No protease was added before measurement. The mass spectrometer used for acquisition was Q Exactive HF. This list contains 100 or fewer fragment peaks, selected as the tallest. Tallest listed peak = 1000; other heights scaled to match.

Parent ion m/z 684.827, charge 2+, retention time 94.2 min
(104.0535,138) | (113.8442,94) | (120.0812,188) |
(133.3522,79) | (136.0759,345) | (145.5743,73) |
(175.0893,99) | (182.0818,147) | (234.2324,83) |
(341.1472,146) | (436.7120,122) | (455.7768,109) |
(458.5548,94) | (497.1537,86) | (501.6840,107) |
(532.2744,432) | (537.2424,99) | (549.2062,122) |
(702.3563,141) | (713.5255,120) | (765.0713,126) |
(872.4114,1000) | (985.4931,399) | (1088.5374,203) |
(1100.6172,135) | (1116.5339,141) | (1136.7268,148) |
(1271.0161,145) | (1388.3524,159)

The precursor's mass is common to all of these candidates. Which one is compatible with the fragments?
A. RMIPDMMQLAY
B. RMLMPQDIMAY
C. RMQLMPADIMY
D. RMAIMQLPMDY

B: RMLMPQDIMAY.

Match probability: 0.99
Assignments: 182.0818 = y1, 532.2744 = b4, 872.4114 = b7, 436.7120 = b7²⁺, 985.4931 = b8, 1116.5339 = b9, 1088.5374 = a9, 341.1472 = internal-PQD, 104.0535 = M immonium, 136.0759 = Y immonium